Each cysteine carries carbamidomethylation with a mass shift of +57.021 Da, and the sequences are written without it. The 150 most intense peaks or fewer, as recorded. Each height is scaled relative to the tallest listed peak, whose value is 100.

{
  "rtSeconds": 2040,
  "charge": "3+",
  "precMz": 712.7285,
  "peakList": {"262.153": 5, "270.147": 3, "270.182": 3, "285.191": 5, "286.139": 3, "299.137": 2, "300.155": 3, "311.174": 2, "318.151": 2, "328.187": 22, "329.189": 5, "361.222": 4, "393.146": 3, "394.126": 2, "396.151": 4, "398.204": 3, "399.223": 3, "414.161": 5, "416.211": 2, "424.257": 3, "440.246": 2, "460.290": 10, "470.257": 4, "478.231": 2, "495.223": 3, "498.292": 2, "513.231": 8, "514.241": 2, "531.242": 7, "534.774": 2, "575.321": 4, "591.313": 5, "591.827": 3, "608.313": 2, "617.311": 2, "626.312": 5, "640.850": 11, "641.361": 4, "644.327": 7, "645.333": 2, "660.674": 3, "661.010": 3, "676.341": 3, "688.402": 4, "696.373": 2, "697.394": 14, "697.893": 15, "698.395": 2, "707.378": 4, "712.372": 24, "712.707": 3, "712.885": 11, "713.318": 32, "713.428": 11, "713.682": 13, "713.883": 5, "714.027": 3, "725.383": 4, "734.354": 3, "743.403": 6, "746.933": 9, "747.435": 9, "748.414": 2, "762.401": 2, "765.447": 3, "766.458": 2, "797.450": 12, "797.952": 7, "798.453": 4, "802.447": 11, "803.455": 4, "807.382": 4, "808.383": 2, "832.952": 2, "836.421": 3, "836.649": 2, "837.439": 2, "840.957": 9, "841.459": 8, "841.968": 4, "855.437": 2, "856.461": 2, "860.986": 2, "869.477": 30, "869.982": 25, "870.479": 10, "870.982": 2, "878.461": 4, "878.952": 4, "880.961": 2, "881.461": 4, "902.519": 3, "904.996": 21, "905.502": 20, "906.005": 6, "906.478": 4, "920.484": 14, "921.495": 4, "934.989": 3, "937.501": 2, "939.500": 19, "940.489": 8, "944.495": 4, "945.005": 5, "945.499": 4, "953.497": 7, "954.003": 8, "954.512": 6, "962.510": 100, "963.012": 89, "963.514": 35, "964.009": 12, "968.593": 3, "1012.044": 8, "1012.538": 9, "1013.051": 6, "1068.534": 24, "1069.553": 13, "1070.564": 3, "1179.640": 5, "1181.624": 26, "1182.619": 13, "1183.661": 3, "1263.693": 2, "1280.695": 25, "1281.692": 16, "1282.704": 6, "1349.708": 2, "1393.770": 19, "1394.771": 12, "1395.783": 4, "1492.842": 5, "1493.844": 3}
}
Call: LVDAGSTVIVIEHNLDVVSR
Certainty: 99%
Modified residues: none; Formula: C93H158N26O31; Share of listed intensity explained: 70%; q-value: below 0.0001; Source protein: UvrABC system protein A (snorO, Q1D8L1); Protein positions: 685-704; Species: Myxococcus xanthus; Precursor neutral mass: 2135.164 Da; Order taken from the database: S19-R20
What each peak is:
y18^2+	962.510
y18^2+ M+1	963.012
y18^2+ M+2	963.514
y16^2+	869.477
y10	1181.624
y11	1280.695
y16^2+ M+1	869.982
y9	1068.534
b3	328.187
y17^2+	904.996
y17^2+ M+1	905.502
y12	1393.770
y8	939.500
y11 M+1	1281.692
y12^2+ M+1	697.893
y12^2+	697.394
y10 M+1	1182.619
y12 M+1	1394.771
y14^2+	797.450
y18^2+ M+3	964.009
y7	802.447
y11^2+	640.850
y4	460.290
y16^2+ M+2	870.479
y15^2+	840.957
y19^2+ M+1	1012.538
y13^2+	746.933
y13^2+ M+1	747.435
y15^2+ M+1	841.459
y19^2+	1012.044
y18-H2O^2+ M+1	954.003
y14^2+ M+1	797.952
b7	644.327
y18-H2O^2+	953.497
b8	743.403
y18-H2O^2+ M+2	954.512
y17^2+ M+2	906.005
y11 M+2	1282.704
b7-H2O	626.312
b12-H2O	1179.640
y13	1492.842
y10^2+	591.313
b3 M+1	329.189
y2	262.153
b8-H2O	725.383
y5	575.321
y12 M+2	1395.783
y8^2+	470.257
y14^2+ M+2	798.453
y7 M+1	803.455
y3	361.222
y6	688.402
b4	399.223
int. VDA	286.139
y13 M+1	1493.844
y12^2+ M+2	698.395
b7 M+1	645.333
y16^2+ M+3	870.982
y11-NH3	1263.693
y9^2+	534.774
b9	856.461

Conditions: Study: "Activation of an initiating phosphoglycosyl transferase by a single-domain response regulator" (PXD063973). Derived from Myxococcus xanthus DK 1622. Sample details: strain: DK1622 background; material: cells. Enzyme used for proteolysis: trypsin. Instrument: Orbitrap Exploris 480, HCD.